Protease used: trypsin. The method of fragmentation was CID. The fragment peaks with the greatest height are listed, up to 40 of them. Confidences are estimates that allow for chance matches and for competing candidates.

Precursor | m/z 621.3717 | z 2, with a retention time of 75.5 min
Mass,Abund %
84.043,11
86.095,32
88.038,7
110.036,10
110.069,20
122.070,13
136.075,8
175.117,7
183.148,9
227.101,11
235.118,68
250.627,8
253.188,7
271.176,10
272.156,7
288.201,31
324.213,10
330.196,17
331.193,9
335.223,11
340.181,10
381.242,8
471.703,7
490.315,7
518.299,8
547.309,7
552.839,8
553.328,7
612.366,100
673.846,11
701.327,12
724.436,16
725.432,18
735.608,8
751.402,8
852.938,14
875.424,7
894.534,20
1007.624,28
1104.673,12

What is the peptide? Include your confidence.
HPLGIPIPELR (prob. 99%)

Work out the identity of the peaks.
immonium E-H2O 84.043
immonium L/I 86.095
immonium H 110.069
y1 175.117
internal PE 227.101
b2 235.118
y2-NH3 271.176
y2 288.201
b3-H2O 330.196
b5 518.299
y10²⁺ 552.839
p-H2O²⁺ 612.366
y6 724.436
y8 894.534
y9 1007.624
y10 1104.673

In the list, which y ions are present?
y1, y2, y6, y8, y9 and y10.

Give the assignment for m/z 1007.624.
Assignment for m/z 1007.624: y9, i.e. the last 9 residues (LGIPIPELR), charge 1+.

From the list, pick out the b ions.
b2 and b5.

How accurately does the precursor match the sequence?
Calculated m/z: 621.3719; error: -0.3 ppm.